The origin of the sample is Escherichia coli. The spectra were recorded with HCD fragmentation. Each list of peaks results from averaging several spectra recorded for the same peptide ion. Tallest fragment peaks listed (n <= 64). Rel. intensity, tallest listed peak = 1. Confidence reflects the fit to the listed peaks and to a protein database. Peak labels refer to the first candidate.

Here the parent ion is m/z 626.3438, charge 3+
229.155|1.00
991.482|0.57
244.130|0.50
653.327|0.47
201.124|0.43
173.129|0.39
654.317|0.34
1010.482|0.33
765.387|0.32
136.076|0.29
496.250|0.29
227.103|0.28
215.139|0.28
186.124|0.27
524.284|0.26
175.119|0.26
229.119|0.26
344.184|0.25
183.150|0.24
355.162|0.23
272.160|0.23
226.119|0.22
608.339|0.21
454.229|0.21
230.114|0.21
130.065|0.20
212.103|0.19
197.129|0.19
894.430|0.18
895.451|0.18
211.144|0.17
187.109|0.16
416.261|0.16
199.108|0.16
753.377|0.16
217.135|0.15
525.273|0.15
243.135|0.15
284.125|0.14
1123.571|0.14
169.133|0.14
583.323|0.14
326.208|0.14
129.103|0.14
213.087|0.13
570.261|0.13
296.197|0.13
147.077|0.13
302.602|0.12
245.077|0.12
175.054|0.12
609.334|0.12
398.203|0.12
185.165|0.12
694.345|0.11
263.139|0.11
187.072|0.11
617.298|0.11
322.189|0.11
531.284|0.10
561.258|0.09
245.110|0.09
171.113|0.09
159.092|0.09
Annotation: 175.119 y(1) | 416.261 y(3) | 531.284 y(4) | 694.345 y(5) | 765.387 y(6) | 894.430 y(7) | 991.482 y(8) | 496.250 y(8) 2+ | 201.124 b(2) | 272.160 b(3) | 173.129 a(2) | 136.076 Imm-Y
Candidates:
1) SLAILVAAFPEAYDLQR [almost certain, 99%]
Molecular formula: C87H137N21O25
Calculated monoisotopic mass: 1876.0094 Da
Matched intensity: 24%
Order not shown by the fragments: S1-L2, I4-F9, L15-Q16